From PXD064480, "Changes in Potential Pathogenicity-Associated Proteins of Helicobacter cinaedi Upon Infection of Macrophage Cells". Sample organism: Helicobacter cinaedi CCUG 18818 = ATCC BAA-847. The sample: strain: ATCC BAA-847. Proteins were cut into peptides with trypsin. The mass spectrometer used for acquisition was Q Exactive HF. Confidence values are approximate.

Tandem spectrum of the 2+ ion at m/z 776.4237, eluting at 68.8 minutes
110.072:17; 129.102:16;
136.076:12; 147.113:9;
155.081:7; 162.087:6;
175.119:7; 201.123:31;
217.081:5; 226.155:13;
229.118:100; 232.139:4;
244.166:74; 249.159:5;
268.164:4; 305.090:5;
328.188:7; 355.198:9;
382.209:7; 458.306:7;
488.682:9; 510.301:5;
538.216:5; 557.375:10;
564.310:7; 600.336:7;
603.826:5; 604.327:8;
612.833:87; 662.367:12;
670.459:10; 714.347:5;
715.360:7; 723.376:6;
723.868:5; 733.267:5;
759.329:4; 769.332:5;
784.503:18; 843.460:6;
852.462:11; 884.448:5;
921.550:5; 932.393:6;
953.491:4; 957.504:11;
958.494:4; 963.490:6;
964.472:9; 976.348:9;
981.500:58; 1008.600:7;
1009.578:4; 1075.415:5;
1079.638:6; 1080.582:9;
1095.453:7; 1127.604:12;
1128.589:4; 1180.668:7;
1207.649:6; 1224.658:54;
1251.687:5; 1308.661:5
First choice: VEVPGLNKDNLEPK
Match probability: 0.99
Molecular formula: C68H114N18O23
Intensity explained: 59%
Backbone bonds with an ion: 9 of 13
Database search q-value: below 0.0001
Observed mass: 1550.833 Da
Peak annotations:
110.072:17 "unassigned"; 129.102:16 "y1-H2O";
136.076:12 "unassigned"; 147.113:9 "y1";
155.081:7 "int(PG)"; 162.087:6 "unassigned";
175.119:7 "unassigned"; 201.123:31 "a2";
217.081:5 "unassigned"; 226.155:13 "y2-H2O";
229.118:100 "b2"; 232.139:4 "unassigned";
244.166:74 "y2"; 249.159:5 "unassigned";
268.164:4 "int(PGL)"; 305.090:5 "unassigned";
328.188:7 "b3"; 355.198:9 "y3-H2O";
382.209:7 "int(PGLN)"; 458.306:7 "unassigned";
488.682:9 "unassigned"; 510.301:5 "int(PGLNK)";
538.216:5 "unassigned"; 557.375:10 "unassigned";
564.310:7 "y10++"; 600.336:7 "y5";
603.826:5 "y11-H2O++"; 604.327:8 "unassigned";
612.833:87 "y11++"; 662.367:12 "y12++";
670.459:10 "unassigned"; 714.347:5 "unassigned";
715.360:7 "y6"; 723.376:6 "unassigned";
723.868:5 "unassigned"; 733.267:5 "unassigned";
759.329:4 "unassigned"; 769.332:5 "unassigned";
784.503:18 "unassigned"; 843.460:6 "y7";
852.462:11 "unassigned"; 884.448:5 "unassigned";
921.550:5 "unassigned"; 932.393:6 "unassigned";
953.491:4 "unassigned"; 957.504:11 "y8";
958.494:4 "unassigned"; 963.490:6 "unassigned";
964.472:9 "unassigned"; 976.348:9 "unassigned";
981.500:58 "unassigned"; 1008.600:7 "unassigned";
1009.578:4 "unassigned"; 1075.415:5 "unassigned";
1079.638:6 "unassigned"; 1080.582:9 "unassigned";
1095.453:7 "unassigned"; 1127.604:12 "y10";
1128.589:4 "unassigned"; 1180.668:7 "unassigned";
1207.649:6 "unassigned"; 1224.658:54 "y11";
1251.687:5 "unassigned"; 1308.661:5 "unassigned"